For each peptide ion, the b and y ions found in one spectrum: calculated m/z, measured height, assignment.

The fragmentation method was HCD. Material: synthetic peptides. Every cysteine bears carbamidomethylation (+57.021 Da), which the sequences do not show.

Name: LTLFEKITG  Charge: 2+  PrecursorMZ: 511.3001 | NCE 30
Mz=215.139; i=100; assignment=b2
Mz=694.377; i=76; assignment=y6
Mz=807.461; i=56; assignment=y7
Mz=547.309; i=45; assignment=y5
Mz=732.429; i=41; assignment=b6
Mz=177.087; i=38; assignment=y2
Mz=418.266; i=25; assignment=y4
Mz=908.509; i=20; assignment=y8
Mz=845.513; i=13; assignment=b7
Mz=404.234; i=12; assignment=y7++
Mz=454.758; i=6; assignment=y8++
Mz=347.692; i=5; assignment=y6++
Mz=604.334; i=5; assignment=b5
Mz=290.171; i=3; assignment=y3
Mz=328.223; i=3; assignment=b3
Mz=366.718; i=2; assignment=b6++
Mz=475.292; i=2; assignment=b4
Mz=473.784; i=1; assignment=b8++

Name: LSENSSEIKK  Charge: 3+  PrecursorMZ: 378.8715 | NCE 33
Mz=275.208; i=100; assignment=y2
Mz=805.441; i=96; assignment=y7
Mz=691.398; i=75; assignment=y6
Mz=147.113; i=56; assignment=y1
Mz=604.366; i=56; assignment=y5
Mz=388.292; i=53; assignment=y3
Mz=517.334; i=30; assignment=y4
Mz=201.123; i=18; assignment=b2
Mz=330.166; i=12; assignment=b3
Mz=511.262; i=12; assignment=y9++
Mz=346.203; i=10; assignment=y6++
Mz=403.224; i=10; assignment=y7++
Mz=531.241; i=10; assignment=b5
Mz=194.650; i=4; assignment=y3++
Mz=444.209; i=4; assignment=b4
Mz=934.484; i=4; assignment=y8
Mz=302.687; i=3; assignment=y5++
Mz=467.746; i=3; assignment=y8++

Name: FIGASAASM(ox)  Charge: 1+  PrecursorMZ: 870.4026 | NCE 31
Mz=253.085; i=100; assignment=y2
Mz=324.122; i=46; assignment=y3
Mz=166.053; i=31; assignment=y1
Mz=318.181; i=28; assignment=b3
Mz=547.287; i=27; assignment=b6
Mz=482.192; i=22; assignment=y5
Mz=389.218; i=18; assignment=b4
Mz=395.159; i=18; assignment=y4
Mz=476.250; i=18; assignment=b5
Mz=618.325; i=16; assignment=b7
Mz=610.250; i=13; assignment=y7
Mz=261.160; i=12; assignment=b2

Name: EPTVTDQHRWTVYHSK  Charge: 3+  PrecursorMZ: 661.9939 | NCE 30
Mz=779.381; i=100; assignment=y12++
Mz=879.440; i=33; assignment=y14++
Mz=728.858; i=26; assignment=y11++
Mz=671.344; i=18; assignment=y10++
Mz=828.916; i=17; assignment=y13++
Mz=234.145; i=15; assignment=y2
Mz=607.315; i=12; assignment=y9++
Mz=371.204; i=8; assignment=y3
Mz=538.785; i=8; assignment=y8++
Mz=919.434; i=8; assignment=b15++
Mz=147.113; i=7; assignment=y1
Mz=534.267; i=7; assignment=y4
Mz=920.462; i=7; assignment=y7
Mz=227.103; i=4; assignment=b2
Mz=734.383; i=3; assignment=y6
Mz=633.336; i=1; assignment=y5
Mz=807.389; i=1; assignment=b13++

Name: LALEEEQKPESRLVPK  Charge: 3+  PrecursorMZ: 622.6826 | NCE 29
Mz=841.460; i=100; assignment=y14++
Mz=784.918; i=60; assignment=y13++
Mz=876.978; i=56; assignment=y15++
Mz=720.396; i=49; assignment=y12++
Mz=244.166; i=47; assignment=y2
Mz=185.128; i=42; assignment=b2
Mz=925.547; i=32; assignment=y8
Mz=655.875; i=10; assignment=y11++
Mz=811.941; i=10; assignment=b14++
Mz=298.213; i=8; assignment=b3
Mz=463.277; i=8; assignment=y8++
Mz=350.229; i=6; assignment=y6++
Mz=147.113; i=5; assignment=y1
Mz=527.324; i=5; assignment=y9++
Mz=591.354; i=5; assignment=y10++
Mz=699.451; i=5; assignment=y6
Mz=1053.641; i=4; assignment=y9
Mz=427.255; i=3; assignment=b4
Mz=705.865; i=3; assignment=b12++
Mz=762.407; i=3; assignment=b13++
Mz=343.234; i=2; assignment=y3
Mz=556.298; i=2; assignment=b5
Mz=813.399; i=2; assignment=b7
Mz=1410.722; i=2; assignment=b12
Mz=1181.700; i=1; assignment=y10

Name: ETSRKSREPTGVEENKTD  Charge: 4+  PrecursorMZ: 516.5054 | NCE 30
Mz=615.315; i=100; assignment=b11++
Mz=664.849; i=59; assignment=b12++
Mz=735.316; i=28; assignment=y6
Mz=729.371; i=21; assignment=b13++
Mz=477.230; i=16; assignment=y4
Mz=134.045; i=8; assignment=y1
Mz=363.187; i=8; assignment=y3
Mz=235.092; i=5; assignment=y2
Mz=486.583; i=5; assignment=b13+++
Mz=793.892; i=4; assignment=b14++
Mz=586.805; i=3; assignment=b10++
Mz=645.324; i=3; assignment=y17+++
Mz=231.098; i=2; assignment=b2
Mz=368.161; i=2; assignment=y6++
Mz=410.546; i=2; assignment=b11+++
Mz=423.233; i=2; assignment=b7++
Mz=487.754; i=2; assignment=b8++
Mz=611.641; i=2; assignment=y16+++
Mz=643.992; i=2; assignment=b17+++
Mz=850.914; i=2; assignment=b15++
Mz=345.182; i=1; assignment=b6++
Mz=417.696; i=1; assignment=y7++
Mz=529.597; i=1; assignment=b14+++

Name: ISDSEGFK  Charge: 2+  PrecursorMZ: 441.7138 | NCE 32
Mz=769.336; i=100; assignment=y7
Mz=682.304; i=31; assignment=y6
Mz=351.203; i=28; assignment=y3
Mz=567.277; i=24; assignment=y5
Mz=294.181; i=13; assignment=y2
Mz=201.123; i=11; assignment=b2
Mz=147.113; i=10; assignment=y1
Mz=480.245; i=7; assignment=y4

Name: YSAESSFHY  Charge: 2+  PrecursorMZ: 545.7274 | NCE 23
Mz=840.352; i=100; assignment=y7
Mz=251.103; i=57; assignment=b2
Mz=927.384; i=55; assignment=y8
Mz=640.273; i=40; assignment=y5
Mz=769.315; i=33; assignment=y6
Mz=553.241; i=11; assignment=y4
Mz=451.182; i=10; assignment=b4
Mz=319.140; i=9; assignment=y2
Mz=909.374; i=8; assignment=b8
Mz=420.680; i=5; assignment=y7++
Mz=455.190; i=5; assignment=b8++
Mz=322.140; i=4; assignment=b3
Mz=464.196; i=4; assignment=y8++
Mz=466.208; i=4; assignment=y3
Mz=182.081; i=3; assignment=y1
Mz=538.214; i=2; assignment=b5